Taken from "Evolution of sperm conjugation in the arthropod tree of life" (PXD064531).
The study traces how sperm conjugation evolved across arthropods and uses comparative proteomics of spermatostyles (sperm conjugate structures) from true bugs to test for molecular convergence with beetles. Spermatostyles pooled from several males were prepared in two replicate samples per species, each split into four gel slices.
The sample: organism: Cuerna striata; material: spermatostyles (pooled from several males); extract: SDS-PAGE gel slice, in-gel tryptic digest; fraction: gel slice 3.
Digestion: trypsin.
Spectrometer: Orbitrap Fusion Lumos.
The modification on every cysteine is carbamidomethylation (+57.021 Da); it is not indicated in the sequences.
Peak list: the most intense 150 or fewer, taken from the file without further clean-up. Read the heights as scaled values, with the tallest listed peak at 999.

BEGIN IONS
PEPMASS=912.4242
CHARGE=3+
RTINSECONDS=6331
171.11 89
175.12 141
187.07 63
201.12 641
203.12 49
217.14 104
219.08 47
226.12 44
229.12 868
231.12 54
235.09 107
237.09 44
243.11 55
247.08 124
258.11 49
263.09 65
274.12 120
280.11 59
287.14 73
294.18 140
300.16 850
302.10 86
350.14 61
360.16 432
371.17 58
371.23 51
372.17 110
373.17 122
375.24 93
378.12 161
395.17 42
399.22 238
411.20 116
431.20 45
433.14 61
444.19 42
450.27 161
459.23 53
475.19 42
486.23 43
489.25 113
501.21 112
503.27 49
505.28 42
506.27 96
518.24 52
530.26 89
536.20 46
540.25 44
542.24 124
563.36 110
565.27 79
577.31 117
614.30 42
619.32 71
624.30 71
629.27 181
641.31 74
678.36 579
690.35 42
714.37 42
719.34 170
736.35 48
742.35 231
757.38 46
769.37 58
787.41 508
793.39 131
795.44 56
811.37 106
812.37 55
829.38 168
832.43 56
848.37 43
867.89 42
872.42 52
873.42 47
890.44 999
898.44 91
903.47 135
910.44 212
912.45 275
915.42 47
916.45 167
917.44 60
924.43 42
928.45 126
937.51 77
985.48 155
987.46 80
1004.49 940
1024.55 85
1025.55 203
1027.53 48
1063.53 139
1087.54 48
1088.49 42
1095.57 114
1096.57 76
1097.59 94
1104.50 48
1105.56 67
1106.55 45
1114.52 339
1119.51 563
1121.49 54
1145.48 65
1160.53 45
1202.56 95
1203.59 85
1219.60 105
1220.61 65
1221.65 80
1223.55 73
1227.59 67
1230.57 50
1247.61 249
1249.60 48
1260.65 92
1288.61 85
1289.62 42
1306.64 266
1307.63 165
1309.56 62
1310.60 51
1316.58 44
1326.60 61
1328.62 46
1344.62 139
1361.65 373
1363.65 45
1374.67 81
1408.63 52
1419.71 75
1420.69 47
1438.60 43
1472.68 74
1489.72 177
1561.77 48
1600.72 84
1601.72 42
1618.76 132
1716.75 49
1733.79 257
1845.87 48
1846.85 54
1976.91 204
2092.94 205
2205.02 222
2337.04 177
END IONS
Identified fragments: y1 +R (175.12) | y3 +TV (375.24) | y4 +M (506.27) | y5 +A (577.31) | y6 +T (678.36) | y7 +D (793.39) | y8 +P (890.44) | y9 +N (1004.49) | y10 +D (1119.51) | y11 +K (1247.61) | y11++ (624.30) | y12 +N (1361.65) | y13 +Q (1489.72) | y14 +E (1618.76) | y15 +D (1733.79) | y18 +DML (2092.94) | y20 +ML (2337.04) | b2 +DL (229.12) | b3 +A (300.16) | b4 +V (399.22) | b5 +M (530.26) | b16 (1845.87) | y4-NH3 (489.25) | y8-H2O (872.42) | y8-NH3 (873.42) | y9-NH3 (987.46) | y11-NH3 (1230.57) | y12-NH3 (1344.62) | y13-NH3 (1472.68) | y13-H2O++ (736.35) | y14-H2O (1600.72) | y15-NH3 (1716.75) | y16-NH3++ (915.42) | y20-NH3++ (1160.53) | a2 (201.12) | a4 (371.23) | internal AV (171.11) | internal VM-CO (203.12) | internal DM-CO (219.08) | internal VM (231.12) | internal QN (243.11) | internal DM (247.08) | internal EQ (258.11) | internal MLD (360.16) | internal VMLD (459.23) | internal DMLD (475.19) | internal QNKD (486.23) | y14-H2O iso1 (1601.72)
What it could be:
* DLAVMLDMLDEQNKDNPDTAMTVR - 0.99
Mods: none
Calculated monoisotopic mass: 2734.2612 Da
Precursor error: -3.8 ppm
Backbone bonds with an ion: 19 of 23
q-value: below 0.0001
Protein: 1-Cys peroxiredoxin (g.13796, A0A1B6G202)
Protein positions: 132-155
Order not fixed by the main ion series: D1-L2, D7-L9, T22-V23
Probably co-isolated: AYHEQLSVGEITNACFEPANQMVK/3 at m/z 912.76, with b3 (372.17) | b4 (501.21) | y5 (619.32) | b5 (629.27) | b6 (742.35) | y7 (787.41) | b7 (829.38) | b8 (928.45) | b9 (985.48) | y9 (1063.53) | b10 (1114.52) | y10 (1223.55) | b11 (1227.59) | y12 (1408.63)